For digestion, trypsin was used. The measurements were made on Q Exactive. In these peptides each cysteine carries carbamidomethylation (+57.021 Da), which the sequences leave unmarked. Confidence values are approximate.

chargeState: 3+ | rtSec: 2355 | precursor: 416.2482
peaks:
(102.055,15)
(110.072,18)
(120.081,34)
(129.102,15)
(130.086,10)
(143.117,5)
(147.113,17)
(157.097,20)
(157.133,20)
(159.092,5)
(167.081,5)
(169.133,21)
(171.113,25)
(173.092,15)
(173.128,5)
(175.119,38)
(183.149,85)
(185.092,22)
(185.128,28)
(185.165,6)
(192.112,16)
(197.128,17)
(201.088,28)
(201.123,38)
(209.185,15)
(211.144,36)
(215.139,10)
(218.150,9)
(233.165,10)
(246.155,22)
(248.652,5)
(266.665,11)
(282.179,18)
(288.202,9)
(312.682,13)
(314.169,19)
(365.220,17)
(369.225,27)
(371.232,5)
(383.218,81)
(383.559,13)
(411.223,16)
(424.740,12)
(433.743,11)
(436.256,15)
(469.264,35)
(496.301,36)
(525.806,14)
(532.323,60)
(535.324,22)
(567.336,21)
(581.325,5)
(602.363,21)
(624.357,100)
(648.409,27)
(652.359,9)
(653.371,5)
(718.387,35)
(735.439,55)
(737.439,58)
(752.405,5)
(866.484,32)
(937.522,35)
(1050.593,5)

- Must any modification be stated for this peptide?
  No.

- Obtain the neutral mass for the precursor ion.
  1245.723 Da, which is the difference m/z − 1.00728 multiplied by 3.

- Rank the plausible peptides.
  1. VPLAELGALHAR: firm

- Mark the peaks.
  immonium E (102.055), immonium H (110.072), internal-LG-CO (143.117), internal-LA-CO (157.133), a2 (169.133), internal-LG (171.113), internal-AE-CO (173.092), y1 (175.119), internal-PL-CO (183.149), internal-LA (185.128), y3 2+ (192.112), b2 (197.128), internal-AE (201.088), internal-PL (211.144), y2 (246.155), y4 2+ (248.652), internal-PLA (282.179), y6 2+ (312.682), internal-LAE (314.169), y7 2+ (369.225), y3 (383.218), internal-PLAE (411.223), y8-H2O 2+ (424.740), y8 2+ (433.743), y9 2+ (469.264), y4 (496.301), y10 2+ (525.806), y5 (567.336), internal-PLAELG (581.325), y6 (624.357), y7 (737.439), y8 (866.484), y9 (937.522), y10 (1050.593)